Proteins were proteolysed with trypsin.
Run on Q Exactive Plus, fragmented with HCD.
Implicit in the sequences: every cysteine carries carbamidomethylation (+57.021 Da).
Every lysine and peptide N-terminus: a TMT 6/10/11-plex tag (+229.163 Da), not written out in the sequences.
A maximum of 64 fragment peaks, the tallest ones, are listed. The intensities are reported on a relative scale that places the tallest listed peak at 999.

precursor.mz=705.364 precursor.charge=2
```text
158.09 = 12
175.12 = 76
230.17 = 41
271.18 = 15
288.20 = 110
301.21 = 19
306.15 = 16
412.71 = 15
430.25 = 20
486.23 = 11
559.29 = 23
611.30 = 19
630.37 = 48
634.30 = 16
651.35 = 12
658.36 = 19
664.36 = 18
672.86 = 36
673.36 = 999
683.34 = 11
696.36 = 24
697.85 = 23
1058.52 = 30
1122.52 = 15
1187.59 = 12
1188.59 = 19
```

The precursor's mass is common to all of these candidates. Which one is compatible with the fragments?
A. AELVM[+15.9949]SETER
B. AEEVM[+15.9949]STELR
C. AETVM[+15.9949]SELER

Option B. Matched b and y fragment ions: 3 for A, 7 for B and 4 for C.

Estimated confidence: very strong
Fragment annotation:
y1-NH3+: 158.09
y1+: 175.12
cleaved tag: 230.17
y2-NH3+: 271.18
y2+: 288.20
b1+: 301.21
b2+: 430.25
b3+: 559.29
a4+: 630.37
b4+: 658.36
precursor-CH4SO++: 673.36
precursor-H2O++: 696.36
b8-CH4SO+: 1058.52
b8+: 1122.52